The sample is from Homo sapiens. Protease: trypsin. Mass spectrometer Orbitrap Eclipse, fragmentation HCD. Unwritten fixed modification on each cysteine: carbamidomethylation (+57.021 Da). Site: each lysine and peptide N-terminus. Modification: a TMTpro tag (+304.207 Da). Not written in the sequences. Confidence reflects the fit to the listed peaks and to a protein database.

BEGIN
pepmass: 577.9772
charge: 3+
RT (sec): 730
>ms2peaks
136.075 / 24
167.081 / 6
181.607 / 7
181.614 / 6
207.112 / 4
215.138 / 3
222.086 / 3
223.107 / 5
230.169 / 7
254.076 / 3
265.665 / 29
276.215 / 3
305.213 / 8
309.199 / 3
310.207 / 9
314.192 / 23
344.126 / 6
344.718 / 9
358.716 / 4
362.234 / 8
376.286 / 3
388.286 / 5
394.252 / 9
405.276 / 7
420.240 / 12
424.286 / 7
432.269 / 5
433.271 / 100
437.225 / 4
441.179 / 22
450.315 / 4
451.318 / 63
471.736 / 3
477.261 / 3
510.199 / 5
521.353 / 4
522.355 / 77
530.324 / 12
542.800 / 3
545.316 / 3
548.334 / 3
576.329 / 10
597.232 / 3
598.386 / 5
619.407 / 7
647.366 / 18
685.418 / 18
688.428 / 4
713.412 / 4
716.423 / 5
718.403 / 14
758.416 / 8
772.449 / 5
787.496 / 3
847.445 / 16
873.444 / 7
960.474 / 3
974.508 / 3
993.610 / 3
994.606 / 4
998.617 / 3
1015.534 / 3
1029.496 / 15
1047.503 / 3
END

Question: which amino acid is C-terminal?
K = lysine.

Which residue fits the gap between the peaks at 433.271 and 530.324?
Difference 97.053, in line with proline (P) (residue mass 97.053).

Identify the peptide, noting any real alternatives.
#1 GAPPMDSSYAK (confident)

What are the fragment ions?
136.075 imm(Y)
305.213 whole tag
344.126 internal PMD
362.234 b1
405.276 a2
433.271 b2
441.179 internal PPMD
451.318 y1
522.355 y2
530.324 b3
685.418 y3
758.416 b5
772.449 y4
873.444 b6
960.474 b7
974.508 y6
1029.496 b8-H2O
1047.503 b8

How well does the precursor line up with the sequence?
-3.5 ppm, based on a calculated m/z of 577.9792.

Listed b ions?
b1, b2, b3, b5, b6, b7 and b8.